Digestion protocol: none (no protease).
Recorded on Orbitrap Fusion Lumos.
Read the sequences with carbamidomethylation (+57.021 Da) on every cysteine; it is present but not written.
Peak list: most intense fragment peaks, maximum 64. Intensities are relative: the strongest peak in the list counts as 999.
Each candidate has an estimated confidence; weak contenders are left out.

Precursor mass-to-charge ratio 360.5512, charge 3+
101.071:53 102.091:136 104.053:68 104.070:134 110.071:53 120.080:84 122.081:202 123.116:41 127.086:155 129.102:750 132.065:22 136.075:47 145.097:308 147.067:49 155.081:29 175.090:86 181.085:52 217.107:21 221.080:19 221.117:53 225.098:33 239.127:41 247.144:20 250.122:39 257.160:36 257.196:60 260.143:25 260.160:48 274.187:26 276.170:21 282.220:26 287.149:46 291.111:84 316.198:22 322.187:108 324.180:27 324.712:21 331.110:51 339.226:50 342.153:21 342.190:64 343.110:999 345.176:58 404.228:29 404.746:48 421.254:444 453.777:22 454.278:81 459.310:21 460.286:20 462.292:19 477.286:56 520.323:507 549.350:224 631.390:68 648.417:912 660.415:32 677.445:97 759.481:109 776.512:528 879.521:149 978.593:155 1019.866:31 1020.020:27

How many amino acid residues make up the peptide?
9 amino acid residues.

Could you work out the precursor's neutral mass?
From (m/z − 1.00728) × 3 we get 1078.632 Da.

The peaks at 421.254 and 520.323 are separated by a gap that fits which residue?
The match is valine (V): gap 99.069, residue mass 99.068.

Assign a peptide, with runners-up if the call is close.
TAMKKVFRV
Reliability: 99%

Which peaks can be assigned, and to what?
y2	274.187
y3	421.254
y4	520.323
y5	648.417
y5++	324.712
y6	776.512
y7++	454.278
y8	978.593
y2-NH3	257.160
y3-NH3	404.228
y5-NH3	631.390
y5-NH3++	316.198
y6-NH3	759.481
b2-H2O	155.081
a2	145.097
VF internal	247.144
KK internal	257.196
MK internal	260.143
immonium M	104.053
immonium F	120.080

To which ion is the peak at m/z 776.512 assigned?
The ion observed at m/z 776.512 is y6. It represents the last 6 residues (KKVFRV), charge 1+.

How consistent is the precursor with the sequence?
Referenced to the computed m/z of 360.5513, the error is -0.3 ppm.

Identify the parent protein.
Adenine DNA glycosylase (MUTYH, Q9UIF7, Homo sapiens), residues 485 to 493.